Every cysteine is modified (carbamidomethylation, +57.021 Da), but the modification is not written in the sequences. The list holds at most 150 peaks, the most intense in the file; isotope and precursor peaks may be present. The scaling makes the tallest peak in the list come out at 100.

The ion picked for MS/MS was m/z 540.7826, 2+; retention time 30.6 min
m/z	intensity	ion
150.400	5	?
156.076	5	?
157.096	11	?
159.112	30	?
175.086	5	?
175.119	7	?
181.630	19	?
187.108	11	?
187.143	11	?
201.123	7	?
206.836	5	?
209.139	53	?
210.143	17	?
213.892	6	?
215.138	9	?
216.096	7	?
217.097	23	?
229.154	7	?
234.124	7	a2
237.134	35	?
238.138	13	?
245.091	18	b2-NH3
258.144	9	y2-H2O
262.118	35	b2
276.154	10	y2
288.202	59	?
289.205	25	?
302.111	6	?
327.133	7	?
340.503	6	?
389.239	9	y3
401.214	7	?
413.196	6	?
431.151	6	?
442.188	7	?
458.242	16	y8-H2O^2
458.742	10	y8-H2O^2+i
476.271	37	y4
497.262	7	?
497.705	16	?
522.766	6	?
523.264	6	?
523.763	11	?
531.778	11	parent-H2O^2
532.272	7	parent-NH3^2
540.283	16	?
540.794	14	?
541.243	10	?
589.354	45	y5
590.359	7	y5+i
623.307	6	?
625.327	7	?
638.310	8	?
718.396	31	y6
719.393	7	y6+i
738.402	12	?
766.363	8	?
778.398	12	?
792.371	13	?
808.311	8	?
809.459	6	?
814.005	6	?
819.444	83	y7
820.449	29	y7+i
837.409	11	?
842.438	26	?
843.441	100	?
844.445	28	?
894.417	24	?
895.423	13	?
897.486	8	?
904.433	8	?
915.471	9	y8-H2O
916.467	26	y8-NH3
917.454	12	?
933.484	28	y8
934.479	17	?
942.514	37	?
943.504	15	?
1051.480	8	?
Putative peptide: FNTEISLEK
Confidence: confident
Elemental formula: C48H77N11O17 | Precursor error: +0.7 ppm | Share of listed intensity explained: 33% | From protein: NPC intracellular sterol transporter 1-related protein 1 (NCR1, Q12200)

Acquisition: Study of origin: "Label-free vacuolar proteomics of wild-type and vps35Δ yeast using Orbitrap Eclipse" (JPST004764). Sampled organism(s): Saccharomyces cerevisiae. The proteins underwent trypsin digestion. Tandem mass spectra were obtained on Orbitrap Eclipse by means of HCD fragmentation.